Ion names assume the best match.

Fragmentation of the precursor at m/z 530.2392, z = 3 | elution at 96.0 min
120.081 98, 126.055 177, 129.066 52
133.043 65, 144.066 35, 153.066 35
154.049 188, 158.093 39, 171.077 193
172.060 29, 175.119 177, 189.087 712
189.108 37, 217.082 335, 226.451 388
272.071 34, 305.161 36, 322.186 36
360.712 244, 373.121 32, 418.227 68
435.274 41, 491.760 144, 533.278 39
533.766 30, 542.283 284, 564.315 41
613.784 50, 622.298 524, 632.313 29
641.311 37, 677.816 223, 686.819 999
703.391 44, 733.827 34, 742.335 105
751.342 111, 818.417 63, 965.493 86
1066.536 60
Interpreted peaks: 175.119 y1 +R, 322.186 y2 +F, 435.274 y3 +L, 564.315 y4 +E, 360.712 y5^2 +R, 418.227 y6^2 +D, 491.760 y7^2 +F, 542.283 y8^2 +T, 622.298 y9^2 +C[Carbamidomethyl], 686.819 y10^2 +E, 751.342 y11^2 +E, 217.082 b2 +SE, 158.093 y1-NH3, 305.161 y2-NH3, 703.391 y5-NH3, 818.417 y6-NH3, 965.493 y7-NH3, 1066.536 y8-NH3, 533.278 y8-H2O^2, 533.766 y8-NH3^2, 613.784 y9-NH3^2, 677.816 y10-H2O^2, 742.335 y11-H2O^2, 189.087 a2, 120.081 Imm-F, 133.043 Imm-C(cam)
Candidates, best first:
* SEEC[Carbamidomethyl]TFDRELFR [confident]
Modifications: carbamidomethylation on C4
Chemical formula: C67H101N19O24S
Matched intensity: 78%
Bonds covered: 11 of 11
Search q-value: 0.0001
Source protein: Laminin subunit gamma-3 (LAMC3, Q9Y6N6)
Position in protein: 333-344
Measured neutral mass: 1587.696 Da
Order not fixed by the main ion series: none

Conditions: Derived from Homo sapiens. Experimental condition: material: decellularized placental extracellular matrix. Enzyme: trypsin. Measured on Orbitrap Exploris 480.